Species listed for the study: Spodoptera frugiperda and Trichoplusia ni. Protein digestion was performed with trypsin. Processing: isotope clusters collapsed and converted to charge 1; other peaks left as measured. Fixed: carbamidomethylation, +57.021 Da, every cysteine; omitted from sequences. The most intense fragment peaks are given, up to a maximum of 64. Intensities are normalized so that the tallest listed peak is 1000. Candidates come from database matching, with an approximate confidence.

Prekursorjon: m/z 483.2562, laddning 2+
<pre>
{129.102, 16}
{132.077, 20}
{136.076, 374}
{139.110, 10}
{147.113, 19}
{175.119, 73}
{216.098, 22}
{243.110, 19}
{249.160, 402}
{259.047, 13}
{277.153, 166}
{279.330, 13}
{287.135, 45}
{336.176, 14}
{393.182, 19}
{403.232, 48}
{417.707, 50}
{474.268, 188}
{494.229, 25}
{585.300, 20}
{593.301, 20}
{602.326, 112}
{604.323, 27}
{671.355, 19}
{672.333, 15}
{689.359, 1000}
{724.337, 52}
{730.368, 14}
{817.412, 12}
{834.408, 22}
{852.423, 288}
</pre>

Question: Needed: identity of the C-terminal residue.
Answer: Arginine [R].

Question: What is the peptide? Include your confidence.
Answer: LYSQAVER
Match confidence: 0.99

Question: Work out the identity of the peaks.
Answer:
mz,ion
689.359,y6
249.160,a2
136.076,imm(Y)
852.423,y7
474.268,y4
277.153,b2
602.326,y5
175.119,y1
417.707,y7-18^2+
403.232,y3
287.135,y2-17
834.408,y7-18
216.098,int SQ
585.300,y5-17
671.355,y6-18
672.333,y6-17
336.176,y6-18^2+

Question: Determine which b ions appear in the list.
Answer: b2.

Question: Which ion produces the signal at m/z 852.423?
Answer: Ion: y7. m/z: 852.423. Corresponds to the last 7 residues (YSQAVER), charge 1+.

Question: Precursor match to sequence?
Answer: The calculated m/z equals 483.2562; accordingly, the error equals +0.1 ppm.

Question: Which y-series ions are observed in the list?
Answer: y1, y3, y4, y5, y6 and y7.